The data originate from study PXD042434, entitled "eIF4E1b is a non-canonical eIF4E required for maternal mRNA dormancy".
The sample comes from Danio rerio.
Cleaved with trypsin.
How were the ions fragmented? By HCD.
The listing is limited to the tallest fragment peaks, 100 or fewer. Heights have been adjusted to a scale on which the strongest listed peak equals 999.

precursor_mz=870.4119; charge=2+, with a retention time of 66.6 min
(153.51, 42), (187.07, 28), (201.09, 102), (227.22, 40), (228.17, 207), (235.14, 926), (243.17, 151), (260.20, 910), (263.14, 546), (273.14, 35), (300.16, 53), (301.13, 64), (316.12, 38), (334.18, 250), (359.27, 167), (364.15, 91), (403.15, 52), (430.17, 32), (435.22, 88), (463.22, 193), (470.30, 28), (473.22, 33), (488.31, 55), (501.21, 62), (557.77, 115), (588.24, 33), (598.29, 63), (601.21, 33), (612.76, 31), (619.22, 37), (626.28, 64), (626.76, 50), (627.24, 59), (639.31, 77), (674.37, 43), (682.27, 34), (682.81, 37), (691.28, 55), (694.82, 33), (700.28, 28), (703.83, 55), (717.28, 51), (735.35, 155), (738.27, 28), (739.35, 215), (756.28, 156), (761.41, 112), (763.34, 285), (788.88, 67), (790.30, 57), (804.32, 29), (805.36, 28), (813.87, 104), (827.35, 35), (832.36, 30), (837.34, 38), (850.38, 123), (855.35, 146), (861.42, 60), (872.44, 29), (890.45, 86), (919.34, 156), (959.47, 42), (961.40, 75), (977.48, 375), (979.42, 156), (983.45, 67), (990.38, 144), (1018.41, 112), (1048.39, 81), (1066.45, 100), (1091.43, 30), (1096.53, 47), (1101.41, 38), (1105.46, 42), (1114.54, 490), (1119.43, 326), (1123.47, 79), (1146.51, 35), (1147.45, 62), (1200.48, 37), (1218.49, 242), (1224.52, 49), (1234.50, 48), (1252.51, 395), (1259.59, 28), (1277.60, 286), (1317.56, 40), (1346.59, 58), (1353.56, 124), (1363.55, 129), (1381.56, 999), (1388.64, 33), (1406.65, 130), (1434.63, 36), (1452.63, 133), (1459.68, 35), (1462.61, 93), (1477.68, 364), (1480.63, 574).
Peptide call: YVAEYHSESGEEVKL
Est. probability: 0.99
Matched intensity: 80%
Cleavages seen: 13 of 14
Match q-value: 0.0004
Source protein: Probable ATP-dependent RNA helicase DDX6 (ddx6, A0AC58HUN9)
Organism: Danio rerio
Measured neutral mass: 1738.809 Da
Residues the ladder does not order: K14-L15
Marked peaks: 187.07: int. GE; 201.09: int. AE; 228.17: int. VK; 235.14: a2; 243.17: y2-NH3; 260.20: y2; 263.14: b2; 273.14: int. YH-CO; 300.16: int. VAE; 301.13: int. YH; 316.12: int. GEE; 334.18: b3; 359.27: y3; 364.15: int. AEY; 403.15: int. ESGE; 430.17: int. EYH; 435.22: a4; 463.22: b4; 470.30: y4-H2O; 488.31: y4; 501.21: int. AEYH; 557.77: y10++; 598.29: a5; 626.28: b5; 626.76: b11++; 639.31: y11++; 674.37: y6; 682.27: b12-H2O++; 691.28: b12++; 694.82: y12-H2O++; 703.83: y12++; 735.35: a6; 739.35: y13++; 761.41: y7; 763.34: b6; 788.88: y14++; 832.36: b7-H2O; 850.38: b7; 872.44: y8-H2O; 890.45: y8; 959.47: y9-H2O; 961.40: b8-H2O; 977.48: y9; 979.42: b8; 1066.45: b9; 1096.53: y10-H2O; 1105.46: b10-H2O; 1114.54: y10; 1123.47: b10; 1224.52: a11; 1234.50: b11-H2O; 1252.51: b11; 1259.59: y11-H2O; 1277.60: y11; 1353.56: a12; 1363.55: b12-H2O; 1381.56: b12; 1388.64: y12-H2O; 1406.65: y12; 1452.63: a13; 1459.68: y13-H2O; 1462.61: b13-H2O; 1477.68: y13; 1480.63: b13